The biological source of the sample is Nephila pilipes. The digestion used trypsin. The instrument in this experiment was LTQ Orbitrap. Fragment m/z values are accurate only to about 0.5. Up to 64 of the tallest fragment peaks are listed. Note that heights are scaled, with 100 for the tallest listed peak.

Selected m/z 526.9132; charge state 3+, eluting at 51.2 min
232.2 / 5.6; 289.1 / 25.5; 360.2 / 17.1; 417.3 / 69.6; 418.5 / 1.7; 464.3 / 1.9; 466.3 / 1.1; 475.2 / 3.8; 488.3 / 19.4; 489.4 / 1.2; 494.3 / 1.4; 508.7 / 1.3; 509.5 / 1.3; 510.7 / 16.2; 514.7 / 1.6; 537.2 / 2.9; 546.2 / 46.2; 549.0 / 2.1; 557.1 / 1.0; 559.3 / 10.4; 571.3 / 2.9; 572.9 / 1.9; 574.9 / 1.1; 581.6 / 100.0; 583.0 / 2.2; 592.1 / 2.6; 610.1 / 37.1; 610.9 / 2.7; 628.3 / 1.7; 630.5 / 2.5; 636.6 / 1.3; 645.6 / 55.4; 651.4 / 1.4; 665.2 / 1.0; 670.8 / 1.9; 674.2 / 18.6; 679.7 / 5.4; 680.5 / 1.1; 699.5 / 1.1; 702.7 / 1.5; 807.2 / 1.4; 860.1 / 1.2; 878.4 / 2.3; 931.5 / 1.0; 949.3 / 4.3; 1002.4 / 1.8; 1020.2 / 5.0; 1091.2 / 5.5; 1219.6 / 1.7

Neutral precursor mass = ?
Take the m/z, subtract 1.00728, multiply what remains by 3, and you get 1577.718 Da.

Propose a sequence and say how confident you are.
GYGGEGASGAAAAAAGAGGR
Probability correct: 99%
Other candidates: none in contention

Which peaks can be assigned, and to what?
581.6  b15^2
417.3  y5
645.6  b17^2
546.2  b14^2
610.1  b16^2
289.1  y3
488.3  y6
674.2  b18^2
360.2  y4
510.7  b13^2
559.3  y7
232.2  y2
679.7  y18^2
949.3  b12
475.2  b12^2
537.2  b14-H2O^2
592.1  b7
630.5  y8
878.4  b11
418.5  y5 isotope
489.4  y6 isotope

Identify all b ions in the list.
b7, b11, b12, b13, b14, b15, b16, b17 and b18.

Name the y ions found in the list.
y2, y3, y4, y5, y6, y7, y8 and y18.